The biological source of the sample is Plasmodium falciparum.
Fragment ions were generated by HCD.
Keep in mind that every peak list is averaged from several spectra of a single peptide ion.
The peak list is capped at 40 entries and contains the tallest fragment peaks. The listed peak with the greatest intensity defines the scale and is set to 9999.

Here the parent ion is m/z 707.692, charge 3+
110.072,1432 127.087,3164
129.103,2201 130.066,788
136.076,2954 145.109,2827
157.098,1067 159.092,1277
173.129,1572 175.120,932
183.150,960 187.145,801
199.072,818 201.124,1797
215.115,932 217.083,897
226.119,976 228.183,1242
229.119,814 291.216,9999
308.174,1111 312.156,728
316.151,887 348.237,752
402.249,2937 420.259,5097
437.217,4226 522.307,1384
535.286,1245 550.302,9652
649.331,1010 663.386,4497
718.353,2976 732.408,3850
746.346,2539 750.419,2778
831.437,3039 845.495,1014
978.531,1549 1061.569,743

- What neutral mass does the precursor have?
  First m/z − 1.00728, then × 3: 2120.054 Da.

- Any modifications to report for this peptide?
  Modified: yes (an iTRAQ 4-plex tag on the N-terminus, phosphorylation on S11 and an iTRAQ 4-plex tag on K15).

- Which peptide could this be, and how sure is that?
  - (itraq4)-YELISLDTLLS(ph)NDEK(itraq4) [confident, 99%]

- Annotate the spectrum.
  136.076 immonium Y; 145.109 whole tag; 173.129 internal IS-CO; 199.072 internal DT-H2O; 201.124 internal IS; 217.083 internal DT; 229.119 internal LD; 291.216 y1; 308.174 b1; 316.151 internal SLD; 402.249 y2-H2O; 420.259 y2; 437.217 b2; 522.307 a3; 535.286 y3; 550.302 b3; 649.331 y4; 663.386 b4; 718.353 y5-H3PO4; 732.408 b5-H2O; 750.419 b5; 831.437 y6-H3PO4; 845.495 b6-H2O; 978.531 b7; 1061.569 b8-H2O

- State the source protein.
  Putative E3 ubiquitin-protein ligase protein PFF1365c (PFF1365c, C6KTB7), residues 4557 to 4571.

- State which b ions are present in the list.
  b1, b2, b3, b4, b5 and b7.

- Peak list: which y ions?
  y1, y2, y3 and y4.

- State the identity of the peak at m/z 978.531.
  The signal at m/z 978.531 corresponds to b7, namely the first 7 residues (YELISLD), charge 1+.